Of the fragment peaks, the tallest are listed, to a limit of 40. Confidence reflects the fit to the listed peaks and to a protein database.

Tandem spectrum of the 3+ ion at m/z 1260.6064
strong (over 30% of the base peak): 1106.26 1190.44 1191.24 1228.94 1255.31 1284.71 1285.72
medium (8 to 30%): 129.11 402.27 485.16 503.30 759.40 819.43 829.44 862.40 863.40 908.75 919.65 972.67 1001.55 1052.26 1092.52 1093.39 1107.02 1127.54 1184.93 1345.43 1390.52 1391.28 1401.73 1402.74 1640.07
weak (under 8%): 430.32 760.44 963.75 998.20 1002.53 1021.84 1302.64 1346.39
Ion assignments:
- y7, 759.40
- y8 +C, 862.40
- y10 +TE, 1092.52
- y16++, 908.75
- y17++ +Q, 972.67
- y18++ +V, 1021.84
- y20++ +PA, 1106.26
- y22++ +PA, 1190.44
- y26++, 1390.52
- b4, 402.27
- b5 +T, 503.30
- b9, 829.44
- b11 +GD, 1001.55
- b14 +TLS, 1302.64
- b15 +V, 1401.73
- y1-H2O, 129.11
- y4-NH3, 430.32
- b14-H2O, 1284.71
- y7 13C, 760.44
- b11 13C, 1002.53
- b14-H2O 13C, 1285.72
- b15 13C, 1402.74
Top candidate: TKGDTPASAGDTLSVPAPAVQHEDTIKTECPNTNEGK (90%)
Modified residues: none
Formula: C157H255N45O61S
Calculated monoisotopic mass: 3778.7956 Da
Protein: MICOS complex subunit MIC60 (Immt, E9PVS5)
Stretches of unproven order: T1-D4, P6-A9, G10-D11, T12-S14, P16-A17, P18-A19, H22-K27, T28-E29, P31-K37

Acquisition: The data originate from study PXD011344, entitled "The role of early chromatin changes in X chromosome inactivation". Organism of origin: Mus musculus. Recorded for this sample: strain: TX1072 female embryonic stem cell line or derived clone; material: embryonic stem cell nuclear extract; extract: anti-FLAG immunoprecipitation, on-bead digest. Protein cleavage by trypsin. MS instrument: Orbitrap Fusion | fragmentation: HCD. MS2 resolution: low (0.5 m/z tolerance).